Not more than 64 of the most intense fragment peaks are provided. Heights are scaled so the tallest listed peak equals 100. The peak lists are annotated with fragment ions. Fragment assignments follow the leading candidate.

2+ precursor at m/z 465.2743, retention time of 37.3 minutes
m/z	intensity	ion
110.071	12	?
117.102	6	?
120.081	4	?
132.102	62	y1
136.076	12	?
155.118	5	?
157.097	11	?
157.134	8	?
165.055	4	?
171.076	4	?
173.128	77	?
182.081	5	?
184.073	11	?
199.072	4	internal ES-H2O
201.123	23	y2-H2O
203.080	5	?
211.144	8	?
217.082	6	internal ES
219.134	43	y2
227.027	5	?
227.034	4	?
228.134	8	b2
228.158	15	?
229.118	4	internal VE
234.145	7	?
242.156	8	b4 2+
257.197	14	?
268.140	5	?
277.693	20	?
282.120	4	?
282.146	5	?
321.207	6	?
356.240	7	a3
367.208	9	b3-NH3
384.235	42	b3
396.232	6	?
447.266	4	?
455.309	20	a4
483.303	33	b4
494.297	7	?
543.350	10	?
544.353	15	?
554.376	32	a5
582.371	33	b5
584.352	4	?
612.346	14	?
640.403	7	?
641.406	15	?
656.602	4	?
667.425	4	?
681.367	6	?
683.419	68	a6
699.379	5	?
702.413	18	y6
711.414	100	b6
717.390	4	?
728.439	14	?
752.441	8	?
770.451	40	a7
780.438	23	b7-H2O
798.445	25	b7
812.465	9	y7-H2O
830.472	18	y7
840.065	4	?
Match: VQRVVESL - confident, 99%
PTMs: none
Precursor error: -0.1 ppm
Backbone bonds with an ion: 7 of 7
Organism: Homo sapiens

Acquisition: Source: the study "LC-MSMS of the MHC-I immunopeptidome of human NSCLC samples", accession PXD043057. organism=Homo sapiens. Sample details: material: lung tumor tissue; clinical group: non-small cell lung carcinoma; extract: MHC class I immunoprecipitation (W6/32), eluted peptides. The samples were not digested with a protease. Which instrument? orbitrap.